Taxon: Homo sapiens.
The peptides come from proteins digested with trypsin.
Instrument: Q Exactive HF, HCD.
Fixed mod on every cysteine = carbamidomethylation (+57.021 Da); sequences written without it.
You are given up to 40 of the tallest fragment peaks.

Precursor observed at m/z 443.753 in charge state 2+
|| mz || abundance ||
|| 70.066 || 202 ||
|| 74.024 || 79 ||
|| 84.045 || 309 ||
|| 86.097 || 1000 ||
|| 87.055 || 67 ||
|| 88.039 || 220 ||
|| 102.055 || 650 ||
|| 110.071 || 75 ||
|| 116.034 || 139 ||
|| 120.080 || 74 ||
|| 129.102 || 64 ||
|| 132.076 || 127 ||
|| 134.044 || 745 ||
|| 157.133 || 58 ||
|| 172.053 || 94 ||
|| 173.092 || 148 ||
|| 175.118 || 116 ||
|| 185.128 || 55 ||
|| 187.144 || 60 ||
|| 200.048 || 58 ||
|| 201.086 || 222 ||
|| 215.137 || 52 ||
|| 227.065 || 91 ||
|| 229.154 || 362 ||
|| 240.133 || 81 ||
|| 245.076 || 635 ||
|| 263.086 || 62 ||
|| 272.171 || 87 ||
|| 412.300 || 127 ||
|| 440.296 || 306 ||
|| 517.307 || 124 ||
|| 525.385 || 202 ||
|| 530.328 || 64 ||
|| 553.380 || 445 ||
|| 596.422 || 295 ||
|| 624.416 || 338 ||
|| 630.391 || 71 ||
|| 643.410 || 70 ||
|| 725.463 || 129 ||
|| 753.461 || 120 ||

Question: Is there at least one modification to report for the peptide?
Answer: No modification to report.

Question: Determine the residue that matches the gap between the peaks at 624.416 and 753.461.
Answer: Taking the difference yields 129.045, in agreement with glutamate (E), residue mass 129.043.

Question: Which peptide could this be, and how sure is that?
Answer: RGLILAED - 0.98

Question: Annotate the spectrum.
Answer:
immonium E-H2O	84.045
immonium L/I	86.097
immonium D	88.039
immonium E	102.055
y1-H2O	116.034
y1	134.044
internal LA-CO	157.133
internal AE-CO	173.092
internal LA	185.128
internal AE	201.086
y2-H2O	245.076
y2	263.086
a4	412.300
b4	440.296
a5	525.385
b5	553.380
a6	596.422
b6	624.416
a7	725.463
b7	753.461